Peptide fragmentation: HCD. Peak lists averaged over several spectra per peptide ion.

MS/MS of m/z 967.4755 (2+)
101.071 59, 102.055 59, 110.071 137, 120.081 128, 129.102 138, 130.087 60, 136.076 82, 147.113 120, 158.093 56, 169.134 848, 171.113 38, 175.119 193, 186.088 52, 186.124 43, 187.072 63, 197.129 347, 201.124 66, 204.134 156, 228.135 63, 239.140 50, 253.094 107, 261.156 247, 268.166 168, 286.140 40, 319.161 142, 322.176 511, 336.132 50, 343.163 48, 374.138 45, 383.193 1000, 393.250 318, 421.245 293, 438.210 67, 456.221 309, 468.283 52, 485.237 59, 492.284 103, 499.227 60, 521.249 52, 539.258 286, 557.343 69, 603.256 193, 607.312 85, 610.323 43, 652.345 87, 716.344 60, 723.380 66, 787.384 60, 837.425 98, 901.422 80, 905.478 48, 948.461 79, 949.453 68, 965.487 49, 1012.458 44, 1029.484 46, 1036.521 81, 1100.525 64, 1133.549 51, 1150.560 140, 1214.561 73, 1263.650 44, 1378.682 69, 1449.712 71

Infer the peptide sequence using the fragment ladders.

Taking the precursor at m/z 967.4755 with its charge of 2+, we get a neutral mass of 1932.936 Da.

y ions in order from the C-terminus, measured from water plus a proton (19.018):
y1 147.113: +128.095 = K
y2 204.134: +57.021 = G
y3 319.161: +115.027 = D
y4 456.221: +137.060 = H
y5 603.256: +147.035 = M(+15.99)
y6 716.344: +113.088 = L/I
y7 787.384: +71.040 = A
y8 901.422: +114.038 = N
y9 1029.484: +128.062 = Q
y10 1100.525: +71.041 = A
y11 1214.561: +114.036 = N
MH+ minus the last y ion: 719.38 = a stretch that the mass alone does not identify

b series from the N-terminal end, starting value H+ (1.007):
b(n) 322.176: +321.169 = a stretch that the mass alone does not identify
b(n) 421.245: +99.069 = V
b(n) 492.284: +71.039 = A
b(n) 607.312: +115.028 = D
b(n) 905.478: +298.166 = a stretch that the mass alone does not identify

b 607.312 plus y 1214.561 differs from the neutral mass plus two protons by 113.08 = L/I

That gives [321.169 Da]VADLNAQNALM(+15.99)HDGK; these steps do not settle the rest. Any L could be I.

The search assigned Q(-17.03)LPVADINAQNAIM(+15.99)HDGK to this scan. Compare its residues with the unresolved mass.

Q(-17.03)LP weighs 321.169, for the gap of 321.169.
Calculated mass 1932.936 Da; observed 1932.936 Da.

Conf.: 99%
Fragment annotation: [(101.071, "Q immonium"), (110.071, "H immonium"), (129.102, "y1-H2O"), (130.087, "y1-NH3"), (147.113, "y1"), (186.124, "y2-H2O"), (197.129, "a2"), (204.134, "y2"), (268.166, "internal PVA"), (286.140, "internal VAD"), (319.161, "y3"), (322.176, "b3"), (343.163, "internal DIN"), (383.193, "internal PVAD"), (393.250, "a4"), (421.245, "b4"), (438.210, "y4-H2O"), (456.221, "y4"), (492.284, "b5"), (539.258, "y5-CH4SO"), (603.256, "y5"), (607.312, "b6"), (610.323, "internal PVADIN"), (652.345, "y6-CH4SO"), (716.344, "y6"), (723.380, "y7-CH4SO"), (787.384, "y7"), (837.425, "y8-CH4SO"), (901.422, "y8"), (905.478, "b9"), (965.487, "y9-CH4SO"), (1012.458, "y9-NH3"), (1029.484, "y9"), (1036.521, "y10-CH4SO"), (1100.525, "y10"), (1150.560, "y11-CH4SO"), (1214.561, "y11"), (1263.650, "y12-CH4SO"), (1378.682, "y13-CH4SO"), (1449.712, "y14-CH4SO")]